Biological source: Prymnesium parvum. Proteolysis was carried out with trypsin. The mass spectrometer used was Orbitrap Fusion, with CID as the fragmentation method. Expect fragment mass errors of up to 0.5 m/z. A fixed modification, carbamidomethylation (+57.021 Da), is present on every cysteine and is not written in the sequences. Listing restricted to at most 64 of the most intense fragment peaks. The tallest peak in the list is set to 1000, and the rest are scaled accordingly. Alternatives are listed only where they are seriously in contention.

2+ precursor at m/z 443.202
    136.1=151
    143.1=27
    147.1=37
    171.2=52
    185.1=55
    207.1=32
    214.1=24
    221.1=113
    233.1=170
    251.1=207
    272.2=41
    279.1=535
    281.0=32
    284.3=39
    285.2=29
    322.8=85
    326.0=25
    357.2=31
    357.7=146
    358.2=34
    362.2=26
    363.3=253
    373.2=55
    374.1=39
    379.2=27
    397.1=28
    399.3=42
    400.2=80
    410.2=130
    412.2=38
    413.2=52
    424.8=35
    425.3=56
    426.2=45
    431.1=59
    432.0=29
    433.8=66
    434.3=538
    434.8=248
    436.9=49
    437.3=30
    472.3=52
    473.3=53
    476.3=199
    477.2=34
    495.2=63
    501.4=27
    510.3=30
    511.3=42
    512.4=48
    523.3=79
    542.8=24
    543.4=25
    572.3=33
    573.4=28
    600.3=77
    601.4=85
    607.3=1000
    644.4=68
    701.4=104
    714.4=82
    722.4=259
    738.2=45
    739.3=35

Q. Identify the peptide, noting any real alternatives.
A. YDMISEK
ID confidence: very strong
Not ruled out: -

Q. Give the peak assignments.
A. 147.1 [y(1)+] | 363.3 [y(3)+] | 476.3 [y(4)+] | 607.3 [y(5)+] | 722.4 [y(6)+] | 279.1 [b(2)+] | 410.2 [b(3)+] | 523.3 [b(4)+] | 739.3 [b(6)+] | 251.1 [a(2)+] | 434.3 [precursor-H2O++] | 477.2 [y(4)+ 13C]

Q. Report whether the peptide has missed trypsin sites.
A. Missed sites: 0.

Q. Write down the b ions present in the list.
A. b2, b3, b4 and b6.